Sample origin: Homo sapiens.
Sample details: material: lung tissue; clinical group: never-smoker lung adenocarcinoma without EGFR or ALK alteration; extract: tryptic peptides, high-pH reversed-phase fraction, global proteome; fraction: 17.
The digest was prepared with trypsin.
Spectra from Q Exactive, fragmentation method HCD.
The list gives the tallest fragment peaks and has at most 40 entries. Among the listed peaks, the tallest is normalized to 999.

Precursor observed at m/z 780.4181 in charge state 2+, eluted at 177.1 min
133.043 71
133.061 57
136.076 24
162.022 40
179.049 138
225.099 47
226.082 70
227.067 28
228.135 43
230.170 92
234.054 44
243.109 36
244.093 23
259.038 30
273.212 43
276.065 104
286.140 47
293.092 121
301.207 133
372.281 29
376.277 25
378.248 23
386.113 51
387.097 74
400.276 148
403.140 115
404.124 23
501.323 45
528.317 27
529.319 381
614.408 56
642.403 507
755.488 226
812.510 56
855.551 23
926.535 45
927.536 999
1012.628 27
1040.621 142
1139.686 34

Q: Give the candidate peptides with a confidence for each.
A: (+229.16)-AVELLGDIVQNC(+57.02), firm

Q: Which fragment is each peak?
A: 133.043 immonium C(cam); 179.049 y(1); 228.135 internal VQ; 230.170 intact tag; 243.109 internal QN; 273.212 a(1); 276.065 y(2)-NH3; 286.140 internal LGD; 293.092 y(2); 301.207 b(1); 372.281 a(2); 400.276 b(2); 403.140 y(3)-H2O; 404.124 y(3)-NH3; 501.323 a(3); 529.319 b(3); 614.408 a(4); 642.403 b(4); 755.488 b(5); 812.510 b(6); 927.536 b(7); 1012.628 a(8); 1040.621 b(8); 1139.686 b(9)

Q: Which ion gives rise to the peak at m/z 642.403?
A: Assignment for m/z 642.403: b(4), i.e. the first 4 residues (AVEL), charge 1+.

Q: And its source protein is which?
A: Cytochrome b-c1 complex subunit 1, mitochondrial (UQCRC1, P31930), residues 143 to 154.

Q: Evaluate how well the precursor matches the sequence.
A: Taking 780.4187 as the calculated m/z, the error equals -0.7 ppm.